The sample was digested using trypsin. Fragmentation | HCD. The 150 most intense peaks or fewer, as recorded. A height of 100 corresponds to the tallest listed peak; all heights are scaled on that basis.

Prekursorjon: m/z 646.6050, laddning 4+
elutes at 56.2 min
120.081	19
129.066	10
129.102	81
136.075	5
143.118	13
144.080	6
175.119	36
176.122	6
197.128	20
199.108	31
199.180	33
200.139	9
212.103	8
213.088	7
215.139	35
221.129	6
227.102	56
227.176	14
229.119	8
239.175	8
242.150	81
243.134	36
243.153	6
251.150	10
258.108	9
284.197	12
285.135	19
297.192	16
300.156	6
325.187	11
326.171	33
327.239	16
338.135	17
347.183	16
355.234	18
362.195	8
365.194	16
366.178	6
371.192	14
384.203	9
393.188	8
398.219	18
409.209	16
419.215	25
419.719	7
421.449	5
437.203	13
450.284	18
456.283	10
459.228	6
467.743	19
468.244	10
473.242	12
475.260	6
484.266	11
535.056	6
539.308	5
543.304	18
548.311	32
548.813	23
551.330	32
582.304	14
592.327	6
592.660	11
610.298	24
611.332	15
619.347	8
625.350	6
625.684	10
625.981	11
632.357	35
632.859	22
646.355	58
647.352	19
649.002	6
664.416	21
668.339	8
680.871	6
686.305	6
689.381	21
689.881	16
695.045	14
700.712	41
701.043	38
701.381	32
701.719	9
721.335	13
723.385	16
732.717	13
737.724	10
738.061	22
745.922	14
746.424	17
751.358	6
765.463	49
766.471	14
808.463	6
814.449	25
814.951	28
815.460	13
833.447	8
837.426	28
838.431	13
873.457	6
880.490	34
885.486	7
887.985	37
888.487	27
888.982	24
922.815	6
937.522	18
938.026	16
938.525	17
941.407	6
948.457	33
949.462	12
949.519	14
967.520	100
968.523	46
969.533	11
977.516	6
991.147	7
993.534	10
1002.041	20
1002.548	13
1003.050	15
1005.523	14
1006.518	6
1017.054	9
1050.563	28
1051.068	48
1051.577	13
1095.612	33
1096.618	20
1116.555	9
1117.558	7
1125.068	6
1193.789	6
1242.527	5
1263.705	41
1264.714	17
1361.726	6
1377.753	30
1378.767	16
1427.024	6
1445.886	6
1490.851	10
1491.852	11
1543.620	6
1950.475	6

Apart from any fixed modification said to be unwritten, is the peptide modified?
No, none to report.

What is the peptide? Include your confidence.
* AGLLEPEVFHLNPAKSDTITFKR, probability 0.99

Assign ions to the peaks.
120.081 = immonium F, 129.066 = b2, 175.119 = y1, 176.122 = y1 isotope, 197.128 = internal TI-18, 199.108 = internal EP-28, 199.180 = internal LL-28, 200.139 = internal AK, 212.103 = internal NP, 215.139 = internal TI, 227.102 = internal EP, 227.176 = internal LL, 229.119 = internal EV, 242.150 = b3, 243.134 = internal LE, 243.153 = b3 isotope, 251.150 = internal HL, 284.197 = internal GLL, 285.135 = internal FH, 297.192 = internal PAK, 325.187 = internal LNP, 326.171 = internal PEV, 327.239 = a4, 355.234 = b4, 365.194 = internal HLN, 384.203 = internal VFH, 398.219 = internal FHL, 450.284 = y3, 473.242 = internal PEVF, 475.260 = y8-18^2+, 484.266 = y8^2+, 539.308 = y9-18^2+, 543.304 = y14^3+, 548.311 = y9^2+, 548.813 = y9^2+ isotope, 551.330 = y4, 592.327 = y15^3+, 592.660 = y15^3+ isotope, 610.298 = internal PEVFH, 625.350 = y16^3+, 625.684 = y16^3+ isotope, 632.357 = y11^2+, 632.859 = y11^2+ isotope, 664.416 = y5, 680.871 = y12-17^2+, 689.381 = y12^2+, 689.881 = y12^2+ isotope, 700.712 = y18^3+, 701.043 = y18^3+ isotope, 701.381 = y18^3+ 2nd isotope, 701.719 = y18^3+ 3rd isotope, 723.385 = internal PEVFHL, 745.922 = y13^2+, 746.424 = y13^2+ isotope, 765.463 = y6, 766.471 = y6 isotope, 814.449 = y14^2+, 814.951 = y14^2+ isotope, 815.460 = y14^2+ 2nd isotope, 880.490 = y7, 887.985 = y15^2+, 888.487 = y15^2+ isotope, 888.982 = y15^2+ 2nd isotope, 937.522 = y16^2+, 938.026 = y16^2+ isotope, 938.525 = y16^2+ 2nd isotope, 949.519 = y8-18, 967.520 = y8, 968.523 = y8 isotope, 969.533 = y8 2nd isotope, 993.534 = y17-17^2+, 1002.041 = y17^2+, 1002.548 = y17^2+ isotope, 1003.050 = y17^2+ 2nd isotope, 1017.054 = b19^2+, 1050.563 = y18^2+, 1051.068 = y18^2+ isotope, 1051.577 = y18^2+ 2nd isotope, 1095.612 = y9, 1096.618 = y9 isotope, 1263.705 = y11, 1264.714 = y11 isotope, 1377.753 = y12, 1378.767 = y12 isotope, 1490.851 = y13, 1491.852 = y13 isotope